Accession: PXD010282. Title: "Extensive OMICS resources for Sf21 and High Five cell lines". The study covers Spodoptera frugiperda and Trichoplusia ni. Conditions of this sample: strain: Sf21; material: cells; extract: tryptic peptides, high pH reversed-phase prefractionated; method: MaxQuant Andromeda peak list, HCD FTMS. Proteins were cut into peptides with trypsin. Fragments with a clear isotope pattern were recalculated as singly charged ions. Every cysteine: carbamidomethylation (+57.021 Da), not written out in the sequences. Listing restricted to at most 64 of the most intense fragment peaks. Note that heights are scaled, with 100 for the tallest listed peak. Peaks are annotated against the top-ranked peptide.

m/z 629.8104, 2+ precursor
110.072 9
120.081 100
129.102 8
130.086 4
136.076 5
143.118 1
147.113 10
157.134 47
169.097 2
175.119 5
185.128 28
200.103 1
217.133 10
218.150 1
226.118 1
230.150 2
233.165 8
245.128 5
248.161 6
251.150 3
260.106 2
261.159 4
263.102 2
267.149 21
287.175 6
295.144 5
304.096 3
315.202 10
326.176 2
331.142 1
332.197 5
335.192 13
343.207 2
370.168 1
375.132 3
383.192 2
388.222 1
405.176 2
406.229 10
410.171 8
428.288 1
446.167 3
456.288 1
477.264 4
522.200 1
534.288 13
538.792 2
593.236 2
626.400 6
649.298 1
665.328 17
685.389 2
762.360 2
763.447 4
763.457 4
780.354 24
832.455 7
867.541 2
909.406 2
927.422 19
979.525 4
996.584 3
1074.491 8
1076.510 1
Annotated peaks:
imm. F 120.081
a2 157.134
b2 185.128
y8 780.354
internal FF-28 267.149
y9 927.422
y7 665.328
y6 534.288
y3 335.192
y1 147.113
y4 406.229
y10 1074.491
internal FFD 410.171
y1-18 129.102
internal LF-28 233.165
y2 248.161
b3 332.197
internal FF 295.144
y1-17 130.086
internal LF 261.159
y5 477.264
internal DMGA 375.132
internal DMG 304.096
internal FD 263.102
internal MGA 260.106
y9-18 909.406
y2-18 230.150
internal MGAA 331.142
internal GAA 200.103
y4-18 388.222
Putative peptide: ALFFDMGAASTK
Match probability: 99%
Alternatives: n/a
Mods: none; Molecular formula: C57H87N13O17S; Precursor error: -0.1 ppm; Share of listed intensity explained: 76%; Cleavages seen: 10 of 11; Order taken from the database: A1-L2